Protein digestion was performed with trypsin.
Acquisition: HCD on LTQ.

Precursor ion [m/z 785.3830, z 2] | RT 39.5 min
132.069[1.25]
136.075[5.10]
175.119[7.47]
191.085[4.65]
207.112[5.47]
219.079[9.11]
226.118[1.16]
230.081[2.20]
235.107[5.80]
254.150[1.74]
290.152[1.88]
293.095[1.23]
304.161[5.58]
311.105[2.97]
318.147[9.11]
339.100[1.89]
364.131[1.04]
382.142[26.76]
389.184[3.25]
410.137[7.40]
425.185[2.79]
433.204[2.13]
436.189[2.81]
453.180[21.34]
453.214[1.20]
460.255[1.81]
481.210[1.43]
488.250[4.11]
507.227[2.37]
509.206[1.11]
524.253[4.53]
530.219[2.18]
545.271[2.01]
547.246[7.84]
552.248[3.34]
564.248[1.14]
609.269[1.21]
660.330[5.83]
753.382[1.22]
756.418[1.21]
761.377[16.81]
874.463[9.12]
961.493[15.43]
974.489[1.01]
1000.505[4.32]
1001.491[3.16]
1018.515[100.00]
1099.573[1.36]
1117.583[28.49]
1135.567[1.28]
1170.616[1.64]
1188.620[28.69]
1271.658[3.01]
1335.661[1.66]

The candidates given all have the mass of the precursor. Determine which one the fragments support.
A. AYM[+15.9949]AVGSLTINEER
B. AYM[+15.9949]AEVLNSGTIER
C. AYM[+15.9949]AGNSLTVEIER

Answer: A, AYM[+15.9949]AVGSLTINEER. For the b and y ions, the match counts are 17 for A, 8 for B and 8 for C.

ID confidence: firm, 99%
Fragment ions:
mz,ion
175.119,y1
304.161,y2
433.204,y3
547.246,y4
660.330,y5
761.377,y6
874.463,y7
961.493,y8
1018.515,y9
1117.583,y10
1188.620,y11
1335.661,y12
235.107,b2
382.142,b3
453.180,b4
552.248,b5
609.269,b6
530.219,y4-17
1000.505,y9-18
1001.491,y9-17
1099.573,y10-18
1170.616,y11-18
1271.658,y12-64
318.147,b3-64
364.131,b3-18
389.184,b4-64
488.250,b5-64
545.271,b6-64
207.112,a2
425.185,a4
524.253,a5
753.382,precursor-64^2+
191.085,internal-M[+15.9949]A-28
219.079,internal-M[+15.9949]A
311.105,internal-YM[+15.9949]
481.210,internal-YM[+15.9949]AV
136.075,Y immonium